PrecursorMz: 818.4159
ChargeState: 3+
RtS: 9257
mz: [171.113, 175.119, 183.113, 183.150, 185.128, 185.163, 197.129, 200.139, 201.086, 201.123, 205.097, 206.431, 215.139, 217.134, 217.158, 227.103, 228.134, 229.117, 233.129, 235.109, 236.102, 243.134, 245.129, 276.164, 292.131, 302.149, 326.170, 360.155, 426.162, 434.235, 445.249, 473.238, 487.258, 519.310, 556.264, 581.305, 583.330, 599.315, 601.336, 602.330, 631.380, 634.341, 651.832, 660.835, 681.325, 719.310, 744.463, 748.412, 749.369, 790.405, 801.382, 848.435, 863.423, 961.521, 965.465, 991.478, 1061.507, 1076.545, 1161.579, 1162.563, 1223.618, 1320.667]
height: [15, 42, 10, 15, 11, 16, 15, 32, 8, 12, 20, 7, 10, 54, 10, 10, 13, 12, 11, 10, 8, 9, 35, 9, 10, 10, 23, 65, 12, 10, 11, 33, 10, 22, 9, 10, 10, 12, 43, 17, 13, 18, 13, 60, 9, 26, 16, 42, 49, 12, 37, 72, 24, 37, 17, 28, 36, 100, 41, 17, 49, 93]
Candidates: {"NLLGFYEAGDLVGIQDFPEVTR": "90%"}
Mods: none
Calculated mass: 2452.2274 Da
Backbone bonds with an ion: 9 of 21
Protein match: Glutathione S-transferase enzyme with thioredoxin-like domain protein (gst, Q1LDI5)
Position in protein: 192-213
Organism: Cupriavidus metallidurans
Neutral mass: 2452.226 Da
Matched peaks: y1 175.119, a2 200.139, b2 228.134, y2 276.164, internal PEV 326.170, internal DFP 360.155, internal FPEV 473.238, y4-NH3 487.258, y10^2+ 581.305, y5-H2O 583.330, y5 601.336, y6 748.412, y7 863.423, b9 965.465, y8 991.478, y10 1161.579

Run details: Biological source: Cupriavidus metallidurans CH34. The sample: medium: Tris-buffered mineral salt medium with sodium gluconate. Proteolysis was carried out with trypsin. The fragmentation method was HCD, and the measurements were made on Orbitrap Exploris 480.